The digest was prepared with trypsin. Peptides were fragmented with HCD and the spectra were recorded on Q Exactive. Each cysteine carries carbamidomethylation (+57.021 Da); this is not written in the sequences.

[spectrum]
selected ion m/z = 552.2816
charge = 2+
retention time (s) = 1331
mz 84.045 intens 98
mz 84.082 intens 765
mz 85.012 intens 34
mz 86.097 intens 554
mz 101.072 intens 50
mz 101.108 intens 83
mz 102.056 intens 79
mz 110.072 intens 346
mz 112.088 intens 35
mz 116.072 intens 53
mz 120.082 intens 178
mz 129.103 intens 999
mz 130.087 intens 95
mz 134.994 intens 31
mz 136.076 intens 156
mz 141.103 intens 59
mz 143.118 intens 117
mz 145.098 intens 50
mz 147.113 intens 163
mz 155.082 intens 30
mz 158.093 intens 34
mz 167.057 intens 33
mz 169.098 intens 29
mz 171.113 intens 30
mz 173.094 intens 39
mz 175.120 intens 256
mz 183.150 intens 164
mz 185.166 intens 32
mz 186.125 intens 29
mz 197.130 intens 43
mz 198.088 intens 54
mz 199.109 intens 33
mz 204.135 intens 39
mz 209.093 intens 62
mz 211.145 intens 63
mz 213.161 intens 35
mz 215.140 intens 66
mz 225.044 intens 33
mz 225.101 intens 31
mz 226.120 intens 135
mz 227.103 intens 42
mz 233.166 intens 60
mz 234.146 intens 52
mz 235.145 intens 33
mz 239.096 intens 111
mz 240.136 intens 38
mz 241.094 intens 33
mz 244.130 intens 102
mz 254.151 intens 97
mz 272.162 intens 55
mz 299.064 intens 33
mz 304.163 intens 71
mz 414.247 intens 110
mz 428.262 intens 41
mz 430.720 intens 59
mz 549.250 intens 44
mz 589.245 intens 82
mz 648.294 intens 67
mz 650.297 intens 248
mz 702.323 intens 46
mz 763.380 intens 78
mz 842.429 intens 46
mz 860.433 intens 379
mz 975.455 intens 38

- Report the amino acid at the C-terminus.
  R (arginine).

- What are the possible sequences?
  KDPITNMER
Assignment confidence: 0.99

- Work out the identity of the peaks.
  y1 at 175.120, y2 at 304.163, y4 at 549.250, y5 at 650.297, y6 at 763.380, y7 at 860.433, y7++ at 430.720, y8 at 975.455, b2 at 244.130, y1-NH3 at 158.093, y7-H2O at 842.429, b2-H2O at 226.120, b2-NH3 at 227.103, a1 at 101.108, imm(E-H2O) at 84.045, imm(K-NH3) at 84.082, imm(L/I) at 86.097, imm(E) at 102.056, imm(R-NH3) at 112.088

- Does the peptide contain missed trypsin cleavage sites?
  After K1; 1 in total.

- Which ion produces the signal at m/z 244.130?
  m/z 244.130, ion b2, the first 2 residues (KD), charge 1+.